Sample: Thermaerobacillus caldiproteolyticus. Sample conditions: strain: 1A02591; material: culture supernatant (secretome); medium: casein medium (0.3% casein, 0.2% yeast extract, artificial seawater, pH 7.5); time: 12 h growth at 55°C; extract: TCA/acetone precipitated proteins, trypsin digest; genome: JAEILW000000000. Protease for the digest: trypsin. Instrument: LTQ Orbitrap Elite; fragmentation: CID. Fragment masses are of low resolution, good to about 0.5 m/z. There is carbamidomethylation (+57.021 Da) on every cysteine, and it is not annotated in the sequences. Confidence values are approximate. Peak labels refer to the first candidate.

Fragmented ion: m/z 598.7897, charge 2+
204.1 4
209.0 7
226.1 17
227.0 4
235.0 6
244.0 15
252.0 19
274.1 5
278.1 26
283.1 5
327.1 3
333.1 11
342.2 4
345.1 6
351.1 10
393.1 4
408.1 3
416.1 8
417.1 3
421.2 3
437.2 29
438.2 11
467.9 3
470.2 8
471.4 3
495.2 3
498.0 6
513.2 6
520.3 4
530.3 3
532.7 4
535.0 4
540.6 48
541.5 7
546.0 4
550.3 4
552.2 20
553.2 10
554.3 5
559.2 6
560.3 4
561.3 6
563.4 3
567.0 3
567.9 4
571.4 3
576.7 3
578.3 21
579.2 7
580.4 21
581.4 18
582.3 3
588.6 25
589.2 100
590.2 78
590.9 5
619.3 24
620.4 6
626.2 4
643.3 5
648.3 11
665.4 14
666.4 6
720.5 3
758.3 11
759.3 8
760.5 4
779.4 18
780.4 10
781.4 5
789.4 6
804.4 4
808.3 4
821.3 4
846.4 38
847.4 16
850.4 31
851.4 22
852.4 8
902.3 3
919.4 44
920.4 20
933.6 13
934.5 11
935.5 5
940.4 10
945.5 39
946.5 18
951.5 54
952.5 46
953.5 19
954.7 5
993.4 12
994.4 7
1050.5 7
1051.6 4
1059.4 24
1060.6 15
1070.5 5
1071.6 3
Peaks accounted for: 278.1 is y(2), 393.1 is y(3), 619.3 is y(5), 789.4 is y(7), 846.4 is y(8), 945.5 is y(9), 1059.4 is y(10), 252.0 is b(2), 351.1 is b(3), 408.1 is b(4), 578.3 is b(6), 804.4 is b(8), 919.4 is b(9), 1050.5 is b(10), 235.0 is b(2)-NH3, 333.1 is b(3)-H2O, 561.3 is b(6)-NH3, 902.3 is b(9)-NH3, 437.2 is a(5), 550.3 is a(6), 579.2 is b(6)+i, 620.4 is y(5)+i, 847.4 is y(8)+i, 920.4 is b(9)+i, 946.5 is y(9)+i, 1051.6 is b(10)+i
Candidate sequences:
* HNVGGLPEDMK - 0.99
Modified residues: none
Calculated monoisotopic mass: 1195.5656 Da
Share of listed intensity explained: 31%
Cleavages seen: 8 of 10
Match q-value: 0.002
Protein match: GMP synthase [glutamine-hydrolyzing] (guaA, A0A7V9ZA55)
Measured neutral mass: 1195.565 Da
Specificity: one end was not made by the enzyme